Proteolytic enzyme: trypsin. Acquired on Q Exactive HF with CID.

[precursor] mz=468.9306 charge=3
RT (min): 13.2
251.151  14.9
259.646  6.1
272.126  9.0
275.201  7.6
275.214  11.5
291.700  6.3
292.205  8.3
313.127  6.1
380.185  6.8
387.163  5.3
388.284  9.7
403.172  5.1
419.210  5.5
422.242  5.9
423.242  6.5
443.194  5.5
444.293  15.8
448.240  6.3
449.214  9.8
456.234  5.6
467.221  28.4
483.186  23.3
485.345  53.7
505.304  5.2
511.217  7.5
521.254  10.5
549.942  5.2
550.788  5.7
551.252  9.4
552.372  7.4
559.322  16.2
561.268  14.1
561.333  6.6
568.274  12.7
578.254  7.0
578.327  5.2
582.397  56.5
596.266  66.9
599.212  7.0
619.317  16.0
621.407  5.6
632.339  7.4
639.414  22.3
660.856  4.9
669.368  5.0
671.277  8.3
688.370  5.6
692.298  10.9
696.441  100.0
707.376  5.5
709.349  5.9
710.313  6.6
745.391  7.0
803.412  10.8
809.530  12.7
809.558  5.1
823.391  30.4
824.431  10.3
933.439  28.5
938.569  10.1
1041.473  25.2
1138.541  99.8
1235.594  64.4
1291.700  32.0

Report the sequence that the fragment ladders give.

The precursor m/z of 468.9306 at charge 3+ translates to a neutral mass of 1403.770 Da.

y ions: C-terminus first, starting mass water plus a proton (19.018):
y? 388.284: +369.266 = an unread stretch
y? 485.345: +97.061 = P
y? 582.397: +97.052 = P
y? 639.414: +57.017 = G
y? 696.441: +57.027 = G
y? 809.530: +113.089 = L/I
y? 938.569: +129.039 = E
y? 1291.700: +353.131 = an unread stretch
What is left from the last y ion to MH+: 113.08 = L/I

Start at 1.007 (a proton) and follow the b series from the N-terminus:
b2 251.151: +250.144 = possibly H + L/I (order not shown)
b4 467.221: +216.070 = possibly D + T, or E + S (order not shown)
b5 596.266: +129.045 = E
b6 709.349: +113.083 = L/I
b? 823.391: +114.042 = a gap consistent with N, or G + G

Between the cleavages of b 251.151 and y 1291.700, by the precursor mass: 137.07 = H

Partial sequence: LH[216.070 Da]ELGGPP[369.266 Da]. L = Leu or Ile.

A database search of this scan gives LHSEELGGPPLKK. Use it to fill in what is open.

216.070 = SE (calculated 216.075)
369.266 = LKK (calculated 369.274)
Its calculated mass is 1403.777 Da, and the precursor gives 1403.770.

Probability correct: 99%
Fragment assignments:
b2: 251.151
y5²⁺: 291.700
y3: 388.284
b4-H2O: 449.214
b4: 467.221
int(HSEE): 483.186
y4: 485.345
a5: 568.274
b5-H2O: 578.254
y5: 582.397
b5: 596.266
y6: 639.414
y7: 696.441
b6: 709.349
y8: 809.530
b8: 823.391
y9: 938.569
y12: 1291.700